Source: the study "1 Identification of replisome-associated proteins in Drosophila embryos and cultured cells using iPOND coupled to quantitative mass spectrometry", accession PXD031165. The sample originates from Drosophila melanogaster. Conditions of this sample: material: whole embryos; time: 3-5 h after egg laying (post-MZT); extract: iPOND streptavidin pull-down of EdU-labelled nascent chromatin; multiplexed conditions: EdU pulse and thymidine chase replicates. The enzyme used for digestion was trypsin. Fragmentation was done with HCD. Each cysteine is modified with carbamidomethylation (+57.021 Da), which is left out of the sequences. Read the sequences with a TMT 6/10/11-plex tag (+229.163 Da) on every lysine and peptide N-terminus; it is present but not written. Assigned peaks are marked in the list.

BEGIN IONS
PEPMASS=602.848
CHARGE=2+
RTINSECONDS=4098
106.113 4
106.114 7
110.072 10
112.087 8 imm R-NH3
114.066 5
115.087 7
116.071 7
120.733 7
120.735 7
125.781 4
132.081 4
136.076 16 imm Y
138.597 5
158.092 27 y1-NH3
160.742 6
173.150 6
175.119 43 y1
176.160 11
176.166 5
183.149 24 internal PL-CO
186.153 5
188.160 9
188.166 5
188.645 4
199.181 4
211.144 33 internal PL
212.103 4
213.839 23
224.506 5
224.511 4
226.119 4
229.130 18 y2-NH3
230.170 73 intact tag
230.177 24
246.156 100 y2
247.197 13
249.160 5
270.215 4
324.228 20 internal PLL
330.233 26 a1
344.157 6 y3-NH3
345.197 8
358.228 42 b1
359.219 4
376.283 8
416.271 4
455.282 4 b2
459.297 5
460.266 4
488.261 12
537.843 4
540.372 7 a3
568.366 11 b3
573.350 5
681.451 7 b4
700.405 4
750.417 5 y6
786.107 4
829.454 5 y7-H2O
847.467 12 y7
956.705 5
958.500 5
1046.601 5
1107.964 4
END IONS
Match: QPLLYDAR
Confidence: 99%
Formula: C52[13C]4H90N13[15N]O15 | Bonds covered: 6 of 7 | Observed mass: 1203.681 Da | Residues whose order the peaks leave open: Y5-D6